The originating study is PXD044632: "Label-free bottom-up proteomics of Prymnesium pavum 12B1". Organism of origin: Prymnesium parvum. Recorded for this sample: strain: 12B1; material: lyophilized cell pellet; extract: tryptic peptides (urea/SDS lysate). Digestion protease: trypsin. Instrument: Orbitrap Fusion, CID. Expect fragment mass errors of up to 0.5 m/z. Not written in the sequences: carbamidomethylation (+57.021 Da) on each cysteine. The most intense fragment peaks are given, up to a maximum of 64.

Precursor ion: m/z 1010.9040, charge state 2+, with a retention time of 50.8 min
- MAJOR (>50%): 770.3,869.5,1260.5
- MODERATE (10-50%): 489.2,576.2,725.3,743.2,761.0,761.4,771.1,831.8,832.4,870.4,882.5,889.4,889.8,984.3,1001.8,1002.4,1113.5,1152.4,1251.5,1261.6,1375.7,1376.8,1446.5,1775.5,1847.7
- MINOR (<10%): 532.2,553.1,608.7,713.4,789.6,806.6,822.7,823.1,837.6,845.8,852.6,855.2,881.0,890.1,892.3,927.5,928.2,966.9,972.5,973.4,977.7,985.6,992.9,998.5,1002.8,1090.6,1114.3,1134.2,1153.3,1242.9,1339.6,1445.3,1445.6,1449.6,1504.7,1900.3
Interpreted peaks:
489.2	y4
576.2	y5 +S
713.4	y6 +H
770.3	y7 +G
869.5	y8 +V
984.3	y9 +D
1113.5	y10 +E
1260.5	y11 +F
1375.7	y12 +D
1504.7	y13 +E
831.8	y15(2+) +GT
889.4	y16(2+) +D
761.4	b8
1152.4	b11 +FED
1251.5	b12 +V
1445.6	b14 +GH
1775.5	b17 +SNE
743.2	b8-H2O
1134.2	b11-H2O
1001.8	precursor-H2O(2+)
771.1	y7 13C
870.4	y8 13C
1114.3	y10 13C
1153.3	b11 13C
1261.6	y11 13C
1376.8	y12 13C
Hits:
1. AGDDGTEDFEDVGHSNEAR - 0.99
Precursor error: -5.3 ppm
Matched intensity: 63%
Species: Prymnesium parvum
Stretches of unproven order: A1-D3, G5-T6, N16-E17, A18-R19